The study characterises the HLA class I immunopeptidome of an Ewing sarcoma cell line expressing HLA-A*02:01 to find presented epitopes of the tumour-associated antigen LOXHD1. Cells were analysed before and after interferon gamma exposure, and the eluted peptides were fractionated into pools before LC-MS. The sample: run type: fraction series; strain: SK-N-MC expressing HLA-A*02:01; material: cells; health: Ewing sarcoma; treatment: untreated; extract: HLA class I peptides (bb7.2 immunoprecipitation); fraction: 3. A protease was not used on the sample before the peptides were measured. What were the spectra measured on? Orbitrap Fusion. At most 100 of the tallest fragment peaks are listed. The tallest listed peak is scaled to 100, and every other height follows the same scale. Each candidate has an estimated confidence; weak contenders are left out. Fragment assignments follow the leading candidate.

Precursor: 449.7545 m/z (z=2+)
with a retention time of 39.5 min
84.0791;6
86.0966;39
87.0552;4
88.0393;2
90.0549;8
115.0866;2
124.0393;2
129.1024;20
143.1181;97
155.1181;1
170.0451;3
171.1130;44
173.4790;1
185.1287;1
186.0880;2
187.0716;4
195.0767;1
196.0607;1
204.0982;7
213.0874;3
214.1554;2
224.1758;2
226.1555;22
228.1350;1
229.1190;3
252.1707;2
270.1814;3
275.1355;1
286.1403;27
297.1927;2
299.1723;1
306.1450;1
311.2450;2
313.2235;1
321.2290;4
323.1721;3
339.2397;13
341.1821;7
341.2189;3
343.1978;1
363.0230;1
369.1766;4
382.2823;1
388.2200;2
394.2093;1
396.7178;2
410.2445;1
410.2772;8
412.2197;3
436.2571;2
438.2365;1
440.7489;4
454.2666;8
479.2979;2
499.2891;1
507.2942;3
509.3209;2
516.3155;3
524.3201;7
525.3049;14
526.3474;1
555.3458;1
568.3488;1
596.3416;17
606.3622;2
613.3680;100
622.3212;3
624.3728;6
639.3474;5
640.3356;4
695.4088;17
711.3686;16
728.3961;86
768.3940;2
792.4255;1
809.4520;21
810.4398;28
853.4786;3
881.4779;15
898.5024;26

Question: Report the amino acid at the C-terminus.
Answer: Residue: alanine (A).

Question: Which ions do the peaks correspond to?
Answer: 90.0549 (y1), 204.0982 (y2), 275.1355 (y3), 388.2200 (y4), 516.3155 (y5), 613.3680 (y6), 728.3961 (y7), 171.1130 (b2), 286.1403 (b3), 624.3728 (b6), 695.4088 (b7), 809.4520 (b8), 186.0880 (y2-H2O), 187.0716 (y2-NH3), 499.2891 (y5-NH3), 596.3416 (y6-NH3), 711.3686 (y7-NH3), 606.3622 (b6-H2O), 792.4255 (b8-NH3), 396.7178 (b8-NH3++), 143.1181 (a2), 440.7489 (precursor-H2O++), 898.5024 (precursor), 185.1287 (IA internal), 213.0874 (DP internal), 226.1555 (PK internal), 229.1190 (LD internal), 299.1723 (IAN internal), 313.2235 (KIA internal), 339.2397 (PKI internal), 341.1821 (DPK internal), 410.2772 (PKIA internal), 454.2666 (LDPK internal), 524.3201 (PKIAN internal), 86.0966 (imm L/I), 87.0552 (imm N), 88.0393 (imm D)

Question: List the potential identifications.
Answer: GLDPKIANA, confident

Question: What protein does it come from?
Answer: Fumarate hydratase, mitochondrial (FH, P07954), residues 111 to 119.

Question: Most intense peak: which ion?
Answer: The peak at m/z 613.3680 is assigned to y6, which represents the last 6 residues (PKIANA), charge 1+.